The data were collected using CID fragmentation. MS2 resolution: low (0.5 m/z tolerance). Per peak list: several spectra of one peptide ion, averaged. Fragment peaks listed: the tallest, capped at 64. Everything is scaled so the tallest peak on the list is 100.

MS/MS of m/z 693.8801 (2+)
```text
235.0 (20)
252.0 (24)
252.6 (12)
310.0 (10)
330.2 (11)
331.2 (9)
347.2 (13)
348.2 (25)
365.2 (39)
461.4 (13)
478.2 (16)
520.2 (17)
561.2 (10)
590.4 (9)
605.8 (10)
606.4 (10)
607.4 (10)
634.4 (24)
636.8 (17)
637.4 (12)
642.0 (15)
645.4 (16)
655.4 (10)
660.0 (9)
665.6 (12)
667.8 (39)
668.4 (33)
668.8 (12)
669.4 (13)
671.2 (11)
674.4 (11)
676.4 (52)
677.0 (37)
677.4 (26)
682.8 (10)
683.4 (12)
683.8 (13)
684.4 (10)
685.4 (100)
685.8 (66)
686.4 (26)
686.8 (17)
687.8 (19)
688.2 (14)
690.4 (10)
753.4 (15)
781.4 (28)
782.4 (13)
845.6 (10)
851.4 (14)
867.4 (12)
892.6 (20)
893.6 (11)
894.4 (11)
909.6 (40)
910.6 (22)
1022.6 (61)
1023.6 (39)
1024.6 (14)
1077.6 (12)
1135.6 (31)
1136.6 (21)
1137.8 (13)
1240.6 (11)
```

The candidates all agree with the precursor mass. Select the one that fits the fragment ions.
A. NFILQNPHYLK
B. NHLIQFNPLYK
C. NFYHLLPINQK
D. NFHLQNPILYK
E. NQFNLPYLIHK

NHLIQFNPLYK, labeled B.

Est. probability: 0.99
Ion assignments: b2-17 = 235.0, b2 = 252.0, b3-18 = 347.2, b3-17 = 348.2, b3 = 365.2, b4 = 478.2, y4 = 520.2, b5 = 606.4, y5 = 634.4, precursor-17^2 = 685.8, b6 = 753.4, y6 = 781.4, y6 M+1 = 782.4, b7 = 867.4, y7 = 909.6, y7 M+1 = 910.6, y8 = 1022.6, y8 M+1 = 1023.6, b9 = 1077.6, y9 = 1135.6, y9 M+1 = 1136.6, b10 = 1240.6